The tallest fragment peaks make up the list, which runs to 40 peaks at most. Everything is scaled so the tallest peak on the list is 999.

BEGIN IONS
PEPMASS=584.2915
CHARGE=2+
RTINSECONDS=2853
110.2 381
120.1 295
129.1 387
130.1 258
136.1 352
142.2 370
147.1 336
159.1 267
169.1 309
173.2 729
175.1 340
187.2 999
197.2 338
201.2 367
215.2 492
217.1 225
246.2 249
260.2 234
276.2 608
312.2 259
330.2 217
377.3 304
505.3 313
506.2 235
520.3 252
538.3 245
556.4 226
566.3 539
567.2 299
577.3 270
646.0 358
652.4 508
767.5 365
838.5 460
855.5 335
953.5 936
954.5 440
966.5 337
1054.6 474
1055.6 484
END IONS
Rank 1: LTDADFGAMVK, high, 99%
PTMs: none
Molecular formula: C51H82N12O17S
Monoisotopic mass: 1166.5642 Da
Intensity explained: 48%
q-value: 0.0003
Species: Trypanosoma brucei
Identified fragments: 147.1 (y1) | 246.2 (y2) | 377.3 (y3) | 505.3 (y5) | 652.4 (y6) | 767.5 (y7) | 838.5 (y8) | 953.5 (y9) | 1054.6 (y10) | 215.2 (b2) | 330.2 (b3) | 129.1 (y1-H2O) | 197.2 (b2-H2O) | 312.2 (b3-H2O) | 187.2 (a2) | 120.1 (imm(F)) | 954.5 (y9 isotope)

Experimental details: The sample is from Trypanosoma brucei. Experimental condition: strain: procyclic form 29-13; material: mitochondrial extract; extract: streptavidin pulldown of biotinylated proteins; genotype: RESC6-TurboID, RESC14 RNAi. Digestion was done with trypsin. Spectra were recorded on Orbitrap Fusion Lumos using HCD fragmentation. Fragment m/z values are accurate only to about 0.5.